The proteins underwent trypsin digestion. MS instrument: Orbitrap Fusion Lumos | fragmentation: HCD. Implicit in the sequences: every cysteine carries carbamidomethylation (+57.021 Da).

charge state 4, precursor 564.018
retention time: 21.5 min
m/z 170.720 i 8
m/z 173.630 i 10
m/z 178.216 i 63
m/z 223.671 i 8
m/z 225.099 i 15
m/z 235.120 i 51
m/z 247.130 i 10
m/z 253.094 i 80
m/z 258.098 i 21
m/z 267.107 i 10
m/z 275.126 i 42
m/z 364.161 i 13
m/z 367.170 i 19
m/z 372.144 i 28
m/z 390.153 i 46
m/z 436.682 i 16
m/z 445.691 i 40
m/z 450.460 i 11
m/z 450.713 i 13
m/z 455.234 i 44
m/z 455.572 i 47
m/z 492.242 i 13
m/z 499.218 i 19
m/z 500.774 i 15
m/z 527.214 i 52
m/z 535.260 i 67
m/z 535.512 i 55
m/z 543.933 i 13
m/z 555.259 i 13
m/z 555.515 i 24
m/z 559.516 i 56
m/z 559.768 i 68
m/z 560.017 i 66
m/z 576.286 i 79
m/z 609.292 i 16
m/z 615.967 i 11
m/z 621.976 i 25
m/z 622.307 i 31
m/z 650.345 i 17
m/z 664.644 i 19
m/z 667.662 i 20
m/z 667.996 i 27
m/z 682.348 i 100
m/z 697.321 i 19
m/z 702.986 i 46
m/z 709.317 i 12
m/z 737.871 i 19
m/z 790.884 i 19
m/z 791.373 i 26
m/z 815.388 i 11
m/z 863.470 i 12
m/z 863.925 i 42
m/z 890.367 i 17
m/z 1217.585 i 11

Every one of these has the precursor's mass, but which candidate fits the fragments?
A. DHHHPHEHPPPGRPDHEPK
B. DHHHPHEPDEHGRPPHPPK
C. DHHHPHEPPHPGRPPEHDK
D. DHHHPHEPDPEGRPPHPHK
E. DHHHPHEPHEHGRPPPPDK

It's E: DHHHPHEPHEHGRPPPPDK.

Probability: 99%
Fragment ions:
a2: 225.099
int. HP: 235.120
int. HH-CO: 247.130
b2: 253.094
int. HE: 267.107
int. HH: 275.126
int. PHE: 364.161
b3-H2O: 372.144
b3: 390.153
b7-H2O²⁺: 436.682
b7²⁺: 445.691
y12³⁺: 455.234
y12³⁺+i: 455.572
a4: 499.218
y9²⁺: 500.774
b4: 527.214
y18⁴⁺: 535.260
y18⁴⁺+i: 535.512
y14³⁺: 543.933
parent-H2O⁴⁺: 559.516
parent-NH3⁴⁺: 559.768
parent-NH3⁴⁺+i: 560.017
y15³⁺: 576.286
y16³⁺: 621.976
y16³⁺+i: 622.307
y6: 650.345
b17³⁺: 664.644
y17³⁺: 667.662
y17³⁺+i: 667.996
y12²⁺: 682.348
b18³⁺: 702.986
y13-H2O²⁺: 737.871
y14²⁺: 815.388
y8: 863.470
y15²⁺: 863.925
b7: 890.367